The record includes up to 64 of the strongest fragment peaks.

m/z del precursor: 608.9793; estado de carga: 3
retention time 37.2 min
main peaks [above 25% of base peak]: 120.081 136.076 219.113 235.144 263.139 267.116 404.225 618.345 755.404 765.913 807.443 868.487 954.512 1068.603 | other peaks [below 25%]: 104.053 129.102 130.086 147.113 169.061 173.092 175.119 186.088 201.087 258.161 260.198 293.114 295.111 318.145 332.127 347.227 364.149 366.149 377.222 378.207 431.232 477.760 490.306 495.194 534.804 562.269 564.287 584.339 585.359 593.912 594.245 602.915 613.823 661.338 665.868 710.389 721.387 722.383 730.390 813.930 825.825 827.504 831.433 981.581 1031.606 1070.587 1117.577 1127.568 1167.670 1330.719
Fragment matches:
mz,ion
147.113,y1
260.198,y2
347.227,y3
618.345,y6
755.404,y7
378.207,y7++
868.487,y8
981.581,y9
1068.603,y10
534.804,y10++
1167.670,y11
584.339,y11++
1330.719,y12
665.868,y12++
730.390,y13++
765.913,y14++
831.433,y15++
295.111,b2
366.149,b3
495.194,b4
129.102,y1-H2O
130.086,y1-NH3
721.387,y13-H2O++
267.116,a2
173.092,internal AE-CO
201.087,internal AE
293.114,internal EY
332.127,internal MAE
364.149,internal AEY
104.053,immonium M
136.076,immonium Y
Candidates, best first:
1) YMAEYVSLIHGVDSLK: 99%
PTMs: none
Formula: C83H129N19O25S
Calculated monoisotopic mass: 1823.9128 Da
Share of listed intensity explained: 49%
Cleavages seen: 13 of 15
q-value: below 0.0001
Protein match: Pyridoxal phosphate homeostasis protein (Celly_3279, F0RF79)
Apparently also in the isolation window: VYFPGYIMVK/2 at m/z 608.83, with b2 263.139, y3 377.222, y4 490.306, y6 710.389, y7 807.443, y8 954.512, y9 1117.577

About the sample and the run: The study covers Cellulophaga lytica and Pseudosulfitobacter pseudonitzschiae. Experimental condition: material: cells from agar colonies; medium: RMAR agar (1.2% agar). The peptides come from proteins digested with trypsin. Fragmentation: HCD; instrument: Orbitrap Exploris 480.